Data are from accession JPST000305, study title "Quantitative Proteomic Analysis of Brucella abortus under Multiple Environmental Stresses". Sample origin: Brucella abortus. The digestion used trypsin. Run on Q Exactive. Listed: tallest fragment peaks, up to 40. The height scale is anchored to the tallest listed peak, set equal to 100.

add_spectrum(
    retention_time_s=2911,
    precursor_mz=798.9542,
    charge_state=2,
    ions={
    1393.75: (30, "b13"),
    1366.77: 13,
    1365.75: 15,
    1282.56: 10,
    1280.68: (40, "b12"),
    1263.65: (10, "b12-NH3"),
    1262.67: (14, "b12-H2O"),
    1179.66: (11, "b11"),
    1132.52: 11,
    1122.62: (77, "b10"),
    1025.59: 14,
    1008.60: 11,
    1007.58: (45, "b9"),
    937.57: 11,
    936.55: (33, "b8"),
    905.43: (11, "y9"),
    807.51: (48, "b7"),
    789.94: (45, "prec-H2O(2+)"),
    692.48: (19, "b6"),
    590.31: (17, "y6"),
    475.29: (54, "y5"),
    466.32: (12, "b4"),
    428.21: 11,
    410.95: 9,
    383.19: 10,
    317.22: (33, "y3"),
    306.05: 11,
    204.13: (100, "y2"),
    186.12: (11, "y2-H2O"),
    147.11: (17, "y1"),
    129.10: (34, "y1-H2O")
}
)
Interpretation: RLPVIIDEAN(+0.98)GTIGK (99%)
Modifications: deamidation on N10
Elemental formula: C70H121N19O23
Theoretical neutral mass: 1595.8883 Da
Error: +3.5 ppm
From protein: Ribosomal protein uS12 methylthiotransferase RimO (rimO, Q577W6)
Taxon: Brucella abortus
Residues the ladder does not order: R1-V4